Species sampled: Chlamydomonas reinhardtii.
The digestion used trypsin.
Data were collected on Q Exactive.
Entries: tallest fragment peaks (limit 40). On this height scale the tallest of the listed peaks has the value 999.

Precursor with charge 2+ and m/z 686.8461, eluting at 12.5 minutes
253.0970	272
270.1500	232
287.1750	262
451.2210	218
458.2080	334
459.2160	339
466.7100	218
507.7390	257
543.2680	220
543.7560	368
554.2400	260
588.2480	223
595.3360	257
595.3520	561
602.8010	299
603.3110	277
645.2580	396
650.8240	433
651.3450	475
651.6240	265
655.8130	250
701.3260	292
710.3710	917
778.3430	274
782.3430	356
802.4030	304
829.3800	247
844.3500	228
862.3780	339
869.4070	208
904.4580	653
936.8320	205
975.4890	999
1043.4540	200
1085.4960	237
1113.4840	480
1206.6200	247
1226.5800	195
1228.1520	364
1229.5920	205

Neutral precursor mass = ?
Taking the proton mass 1.00728 off the m/z and then multiplying by 2 gives 1371.678 Da.

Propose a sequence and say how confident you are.
APTQAGHDTAYLK - 99%

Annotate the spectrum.
m/z 270.1500: b3
m/z 451.2210: b5-H2O
m/z 466.7100: b10-H2O²⁺
m/z 543.2680: y10-H2O²⁺
m/z 543.7560: y10-NH3²⁺
m/z 595.3520: y5
m/z 602.8010: y11²⁺
m/z 710.3710: y6
m/z 778.3430: b8
m/z 862.3780: b9-NH3
m/z 904.4580: y8
m/z 975.4890: y9
m/z 1085.4960: a11
m/z 1113.4840: b11
m/z 1226.5800: b12

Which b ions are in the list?
b3, b8, b11 and b12.